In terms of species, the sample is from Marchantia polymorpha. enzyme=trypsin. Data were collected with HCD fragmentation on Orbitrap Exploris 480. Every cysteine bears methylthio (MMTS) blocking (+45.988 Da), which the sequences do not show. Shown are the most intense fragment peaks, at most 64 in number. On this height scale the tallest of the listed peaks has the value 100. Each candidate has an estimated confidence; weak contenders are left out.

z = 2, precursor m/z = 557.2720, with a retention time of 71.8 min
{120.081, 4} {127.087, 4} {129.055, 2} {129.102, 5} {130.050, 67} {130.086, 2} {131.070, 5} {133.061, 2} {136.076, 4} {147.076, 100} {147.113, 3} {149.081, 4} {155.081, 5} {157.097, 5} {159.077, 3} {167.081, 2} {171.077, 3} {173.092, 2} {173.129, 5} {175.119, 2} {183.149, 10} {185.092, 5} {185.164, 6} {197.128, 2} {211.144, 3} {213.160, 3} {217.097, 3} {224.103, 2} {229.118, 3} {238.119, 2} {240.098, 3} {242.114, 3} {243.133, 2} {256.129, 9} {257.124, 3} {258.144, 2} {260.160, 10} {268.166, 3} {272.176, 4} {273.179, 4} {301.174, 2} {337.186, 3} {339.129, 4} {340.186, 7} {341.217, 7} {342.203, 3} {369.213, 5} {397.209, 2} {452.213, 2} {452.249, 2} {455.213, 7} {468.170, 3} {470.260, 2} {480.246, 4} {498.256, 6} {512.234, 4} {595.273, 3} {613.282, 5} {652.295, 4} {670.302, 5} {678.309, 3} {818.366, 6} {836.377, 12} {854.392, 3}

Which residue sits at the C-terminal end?
Residue: glutamine (Q).

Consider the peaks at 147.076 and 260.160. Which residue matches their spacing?
Difference 113.084, in line with leucine or isoleucine (L/I) (residue mass 113.084).

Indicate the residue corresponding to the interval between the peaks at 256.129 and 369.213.
The peaks are 113.084 apart, matching leucine or isoleucine (L/I) with residue mass 113.084.

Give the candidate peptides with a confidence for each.
TGPLEDGPSIQ
Conf.: 99%

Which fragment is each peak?
127.087: int(GP-CO), 130.050: y1-NH3, 147.076: y1, 155.081: int(GP), 157.097: int(PS-CO), 159.077: b2, 167.081: int(PS-H2O), 183.149: int(PL-CO), 185.092: int(PS), 211.144: int(PL), 224.103: int(GPS-H2O), 238.119: b3-H2O, 242.114: int(GPS), 243.133: y2-NH3, 256.129: b3, 260.160: y2, 268.166: int(GPL), 340.186: int(PLE), 341.217: a4, 369.213: b4, 397.209: int(GPLE), 455.213: int(PLED), 470.260: a5, 480.246: b5-H2O, 498.256: b5, 512.234: int(PLEDG), 595.273: b6-H2O, 613.282: b6, 652.295: b7-H2O, 670.302: b7, 836.377: b9-H2O, 854.392: b9